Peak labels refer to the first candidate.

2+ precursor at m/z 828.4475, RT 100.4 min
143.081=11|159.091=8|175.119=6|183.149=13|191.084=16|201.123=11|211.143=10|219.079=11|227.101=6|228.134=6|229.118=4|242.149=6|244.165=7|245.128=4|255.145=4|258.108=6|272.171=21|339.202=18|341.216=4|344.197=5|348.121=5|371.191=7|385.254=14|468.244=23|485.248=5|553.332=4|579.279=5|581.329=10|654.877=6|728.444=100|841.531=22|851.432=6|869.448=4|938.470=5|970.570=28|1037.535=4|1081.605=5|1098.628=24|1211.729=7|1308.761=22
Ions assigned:
y1 +R	175.119
y2 +P	272.171
y3 +I	385.254
y6 +PFV	728.444
y7 +I	841.531
y8 +E	970.570
y9 +Q	1098.628
y10 +L	1211.729
y11 +P	1308.761
y11 2+	654.877
b2 +SM	219.079
b3 +E	348.121
y2-NH3	255.145
y9-NH3	1081.605
a2	191.084
internal-PL-CO	183.149
internal-PL	211.143
internal-EP	227.101
internal-LQ	242.149
internal-PF	245.128
internal-QE	258.108
internal-PLQ	339.202
internal-PFV	344.197
internal-LQE	371.191
internal-EPLQ	468.244
internal-PLQEI	581.329
Putative peptide: SMEPLQEIPFVIPR [high]
Formula: C76H122N18O21S
Calculated monoisotopic mass: 1654.8753 Da
Error: +3.1 ppm
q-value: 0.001
Observed mass: 1654.880 Da
Order taken from the database: S1-M2, P9-V11

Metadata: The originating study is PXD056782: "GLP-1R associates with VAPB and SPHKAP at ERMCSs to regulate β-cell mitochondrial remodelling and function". Sampled organism(s): Rattus norvegicus. Recorded for this sample: material: beta cell line (insulinoma cells); extract: anti-FLAG co-immunoprecipitate, on-bead tryptic digest. The digestion used trypsin. Fragmentation: HCD; instrument: Q Exactive.